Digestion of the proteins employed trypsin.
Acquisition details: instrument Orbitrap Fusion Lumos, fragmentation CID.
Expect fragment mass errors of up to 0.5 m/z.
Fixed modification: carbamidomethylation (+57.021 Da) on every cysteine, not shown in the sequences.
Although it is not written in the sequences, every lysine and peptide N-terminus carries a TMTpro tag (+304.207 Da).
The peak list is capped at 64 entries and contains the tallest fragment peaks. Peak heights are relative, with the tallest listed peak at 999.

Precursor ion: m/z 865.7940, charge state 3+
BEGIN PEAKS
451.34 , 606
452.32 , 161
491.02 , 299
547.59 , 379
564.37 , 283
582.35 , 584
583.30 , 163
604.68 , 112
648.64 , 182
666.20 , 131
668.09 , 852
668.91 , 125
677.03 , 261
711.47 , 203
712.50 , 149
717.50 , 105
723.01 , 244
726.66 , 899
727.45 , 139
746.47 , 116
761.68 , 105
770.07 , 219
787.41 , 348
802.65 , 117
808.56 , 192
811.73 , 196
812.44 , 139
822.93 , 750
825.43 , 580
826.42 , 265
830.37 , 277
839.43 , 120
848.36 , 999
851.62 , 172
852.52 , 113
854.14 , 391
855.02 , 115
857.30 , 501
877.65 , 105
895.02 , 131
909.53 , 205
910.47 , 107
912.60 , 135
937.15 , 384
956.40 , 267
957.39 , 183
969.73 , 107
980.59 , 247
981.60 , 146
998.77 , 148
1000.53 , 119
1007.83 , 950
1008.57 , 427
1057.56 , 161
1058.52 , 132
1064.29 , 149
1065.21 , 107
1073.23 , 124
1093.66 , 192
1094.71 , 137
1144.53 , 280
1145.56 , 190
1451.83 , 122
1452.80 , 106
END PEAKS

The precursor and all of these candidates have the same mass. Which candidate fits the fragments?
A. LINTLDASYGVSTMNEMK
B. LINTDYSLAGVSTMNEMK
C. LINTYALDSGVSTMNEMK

Answer: C (LINTYALDSGVSTMNEMK).

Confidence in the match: 0.99
Labelled peaks:
451.34,y1
582.35,y2
711.47,y3
825.43,y4
956.40,y5
1057.56,y6
1144.53,y7
808.56,y12^2+
746.47,b4
909.53,b5
980.59,b6
1093.66,b7
648.64,b9^2+
677.03,b10^2+
1451.83,b11
726.66,b11^2+
770.07,b12^2+
1007.83,b16^2+
1073.23,b17^2+
564.37,y2-18
668.09,b10-18^2+
717.50,b11-18^2+
452.32,y1 M+1
583.30,y2 M+1
826.42,y4 M+1
910.47,b5 M+1
957.39,y5 M+1
981.60,b6 M+1
1058.52,y6 M+1
1094.71,b7 M+1
1145.56,y7 M+1
1452.80,b11 M+1